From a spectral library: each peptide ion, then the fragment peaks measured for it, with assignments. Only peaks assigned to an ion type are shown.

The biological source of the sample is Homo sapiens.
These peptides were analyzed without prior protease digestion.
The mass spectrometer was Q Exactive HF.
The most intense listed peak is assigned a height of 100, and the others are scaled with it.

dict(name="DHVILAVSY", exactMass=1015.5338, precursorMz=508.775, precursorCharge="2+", mz_array=[72.081,86.097,110.072,136.076,143.118,159.113,171.113,182.081,187.108,225.098,235.084,237.135,251.102,253.093,269.113,334.150,352.161,437.253,465.246,578.330,621.372,649.366,748.433], intensity_array=[67.1,57.2,37.0,51.0,2.8,3.6,2.7,100.0,3.9,6.5,4.0,3.8,8.1,55.7,53.1,5.8,72.3,2.4,32.8,27.8,7.3,32.4,2.7], ann=["imm(V)","imm(L/I)","imm(H)","imm(Y)","int(AV-CO)","int(VS-CO)","int(AV)","y1+","int(VS)","a2+","b2-H2O+","int(HV)","y2-H2O+","b2+","y2+","b3-H2O+","b3+","a4+","b4+","b5+","a6+","b6+","b7+"])
Assignment confidence: 99%

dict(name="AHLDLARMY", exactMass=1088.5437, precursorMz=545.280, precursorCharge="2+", mz_array=[86.097,104.053,110.071,112.087,136.076,181.108,209.103,223.155,251.149,313.121,322.186,366.176,437.214,452.200,509.761,540.257,653.341,768.367,881.454], intensity_array=[100.0,4.5,46.9,2.7,15.8,22.3,74.7,6.9,6.1,3.5,6.0,3.1,3.4,2.9,6.0,3.6,17.3,25.5,32.1], ann=["imm(L/I)","imm(M)","imm(H)","imm(R-NH3)","imm(Y)","a2+","b2+","int(HL-CO)","int(HL)","y2+","b3+","int(HLD)","b4+","y3-NH3+","y8++","y4+","y5+","y6+","y7+"])
Assignment confidence: 99%

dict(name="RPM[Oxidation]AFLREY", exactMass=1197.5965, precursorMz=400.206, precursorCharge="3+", mz_array=[84.045,86.097,102.055,112.087,120.081,136.076,201.102,254.160,293.113,337.198,408.234,444.238,450.199,467.224,472.233,580.309,727.377,798.408], intensity_array=[5.3,48.2,3.8,4.4,100.0,13.8,30.3,34.8,4.9,6.6,5.3,22.5,5.6,14.9,20.1,42.7,15.2,6.6], ann=["imm(E-H2O)","imm(L/I)","imm(E)","imm(R-NH3)","imm(F)","imm(Y)","b3++","b2+","y2-H2O+","b3-CH4SO+","b4-CH4SO+","a4+","y3-NH3+","y3+","b4+","y4+","y5+","y6+"])
Assignment confidence: 99%

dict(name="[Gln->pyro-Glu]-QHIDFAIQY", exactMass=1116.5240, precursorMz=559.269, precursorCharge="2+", mz_array=[84.045,86.097,101.071,110.072,120.081,136.075,182.081,221.102,249.098,292.129,293.112,334.183,362.181,477.208,596.280,624.275,695.310], intensity_array=[36.7,100.0,41.6,4.8,7.5,26.9,51.8,15.9,49.2,33.6,18.7,6.9,14.8,80.9,36.7,50.0,41.3], ann=["a1+","imm(L/I)","imm(Q)","imm(H)","imm(F)","imm(Y)","y1+","a2+","b2+","y2-H2O+","y2-NH3+","a3+","b3+","b4+","a5+","b5+","b6+"])
Assignment confidence: 99%